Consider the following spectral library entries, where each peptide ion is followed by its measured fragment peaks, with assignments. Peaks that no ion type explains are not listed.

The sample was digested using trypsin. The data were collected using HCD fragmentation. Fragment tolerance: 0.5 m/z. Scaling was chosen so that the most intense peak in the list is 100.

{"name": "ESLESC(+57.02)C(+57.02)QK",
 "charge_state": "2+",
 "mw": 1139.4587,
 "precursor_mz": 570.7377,
 "mz": [129.11,147.11,189.11,199.08,217.06,258.18,275.19,312.17,435.30,436.23,578.31,595.29,596.32,665.26,682.37,683.28,793.37,811.42,812.38,924.51,925.62,1011.51],
 "abundance": [48,30,32,54,26,29,17,25,66,11,18,40,13,17,100,31,38,81,36,25,10,9],
 "ann": ["y(1)-H2O","y(1)","a(2)","b(2)-H2O","b(2)","y(2)-NH3","y(2)","b(3)-H2O","y(3)","y(3) 13C","y(4)-NH3","y(4)","y(4) 13C","y(5)-NH3","y(5)","y(5) 13C","y(6)-H2O","y(6)","y(6) 13C","y(7)","y(7) 13C","y(8)"]}
Confidence: 0.99

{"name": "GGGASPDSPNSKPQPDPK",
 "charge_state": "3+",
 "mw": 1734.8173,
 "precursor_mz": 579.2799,
 "mz": [147.19,172.11,215.14,226.21,243.11,244.21,312.23,330.20,427.33,438.26,439.15,456.28,457.30,597.86,655.37,681.45,682.49,703.91,726.45,727.43,809.59,896.63,1010.66,1011.67,1107.71,1108.77,1194.80,1309.83,1310.84],
 "abundance": [14,29,17,27,7,100,7,7,9,13,3,13,2,3,2,23,9,4,8,3,3,5,4,2,6,3,2,3,2],
 "ann": ["y(1)","b(3)","a(4)","y(2)-H2O","b(4)","y(2)","b(5)-H2O","b(5)","b(6)","y(4)-H2O","y(4)-H2O 13C","y(4)","y(4) 13C","y(11)(2+)","y(12)(2+)","y(6)","y(6) 13C","y(13)(2+)","b(9)","b(9) 13C","y(7)","y(8)","y(9)","y(9) 13C","y(10)","y(10) 13C","y(11)","y(12)","y(12) 13C"]}
Confidence: 0.99

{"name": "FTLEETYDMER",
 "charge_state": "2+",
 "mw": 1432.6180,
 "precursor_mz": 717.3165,
 "mz": [136.08,157.11,175.14,221.19,231.11,249.08,287.17,435.28,473.20,491.23,550.27,713.39,714.31,814.46,815.49,943.54,944.51,1054.52,1055.56,1072.56,1073.54,1185.69,1186.65,1286.69],
 "abundance": [36,16,56,59,54,27,8,61,7,11,24,27,15,54,24,65,33,30,12,100,59,60,25,9],
 "ann": ["imm(Y)","y(1)-H2O","y(1)","a(2)","b(2)-H2O","b(2)","y(2)-NH3","y(3)","b(4)-H2O","b(4)","y(4)","y(5)","y(5) 13C","y(6)","y(6) 13C","y(7)","y(7) 13C","y(8)-H2O","y(8)-H2O 13C","y(8)","y(8) 13C","y(9)","y(9) 13C","y(10)"]}
Confidence: 0.99

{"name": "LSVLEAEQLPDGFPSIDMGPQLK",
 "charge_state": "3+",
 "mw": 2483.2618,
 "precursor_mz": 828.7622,
 "mz": [147.19,173.20,282.25,300.16,371.24,413.21,485.38,542.39,673.42,788.49,789.42,852.55,901.56,983.67,988.67,989.65,1085.64,1086.65],
 "abundance": [17,12,20,13,28,32,24,54,17,46,17,12,17,16,34,21,100,66],
 "ann": ["y(1)","a(2)","b(3)-H2O","b(3)","y(3)-NH3","b(4)","y(4)","y(5) or b(5)","y(6)","y(7)","y(7) 13C","b(8)-H2O","y(8)","b(9)","y(9)","y(9) 13C","y(10)","y(10) 13C"]}
Confidence: 0.99

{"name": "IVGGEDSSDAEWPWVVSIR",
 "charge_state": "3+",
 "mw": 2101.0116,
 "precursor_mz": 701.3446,
 "mz": [159.13,175.09,185.16,213.18,270.14,271.19,375.25,456.29,474.41,475.30,571.35,573.46,574.37,759.52,760.52,856.63,857.62,1042.62,1043.64,1171.69],
 "abundance": [100,16,22,18,6,6,10,8,29,7,6,58,18,41,15,78,38,15,10,7],
 "ann": ["imm(W)","y(1)","a(2)","b(2)","b(3)","y(2)-NH3","y(3)","b(5)","y(4)","y(4) 13C","b(6)","y(5)","y(5) 13C","y(6)","y(6) 13C","y(7)","y(7) 13C","y(8)","y(8) 13C","y(9)"]}
Confidence: 0.99